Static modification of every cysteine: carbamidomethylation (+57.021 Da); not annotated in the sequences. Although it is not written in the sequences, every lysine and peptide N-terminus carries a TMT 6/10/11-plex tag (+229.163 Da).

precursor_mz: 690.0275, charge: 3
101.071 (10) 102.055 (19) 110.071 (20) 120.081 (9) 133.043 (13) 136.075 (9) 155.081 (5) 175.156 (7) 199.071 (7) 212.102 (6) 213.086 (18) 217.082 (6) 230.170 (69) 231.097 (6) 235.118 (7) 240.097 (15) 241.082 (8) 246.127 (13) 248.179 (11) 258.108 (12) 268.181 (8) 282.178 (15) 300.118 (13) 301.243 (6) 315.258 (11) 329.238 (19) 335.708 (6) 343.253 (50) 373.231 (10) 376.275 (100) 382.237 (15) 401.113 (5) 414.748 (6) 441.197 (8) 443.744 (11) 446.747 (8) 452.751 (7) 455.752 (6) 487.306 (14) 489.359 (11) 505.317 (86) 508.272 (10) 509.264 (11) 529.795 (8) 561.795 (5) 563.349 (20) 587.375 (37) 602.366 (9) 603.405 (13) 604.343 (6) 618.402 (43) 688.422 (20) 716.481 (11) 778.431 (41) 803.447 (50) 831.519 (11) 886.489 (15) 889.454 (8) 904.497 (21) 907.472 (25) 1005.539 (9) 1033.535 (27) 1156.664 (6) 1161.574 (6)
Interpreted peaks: y1 (376.275); y2 (505.317); cleaved tag (230.170); b5 (803.447); b1 (343.253); y3 (618.402); y4 (778.431); b3 (587.375); b7 (1033.535); y5 (907.472); b6 (904.497); b4 (688.422); imm E (102.055); internal TE-H2O (213.086); b6-H2O (886.489); internal EQ-H2O (240.097); y2-H2O (487.306); imm C(cam) (133.043); internal EQ (258.108); a1 (315.258); y6-H2O++ (509.264); imm Q (101.071); a7 (1005.539); imm F (120.081); internal TD-H2O (199.071); internal TE (231.097); internal TD (217.082)
Matches:
* LPFTDTEQECLEK | 0.99
Modified residues: only the fixed ones | Monoisotopic mass: 2067.0600 Da | Matched intensity: 68% | Cleavages seen: 11 of 12 | Taxon: Gallus gallus | Observed mass: 2067.061 Da | Residues whose order the peaks leave open: P2-F3

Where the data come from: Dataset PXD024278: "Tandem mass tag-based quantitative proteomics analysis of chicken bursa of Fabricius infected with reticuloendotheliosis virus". Source organism: Gallus gallus. Sample conditions: strain: specific-pathogen-free chicken; material: bursa of Fabricius; fraction: 5. Enzymatic digestion was performed using trypsin. The measurements used Q Exactive Plus as the mass spectrometer and HCD for fragmentation.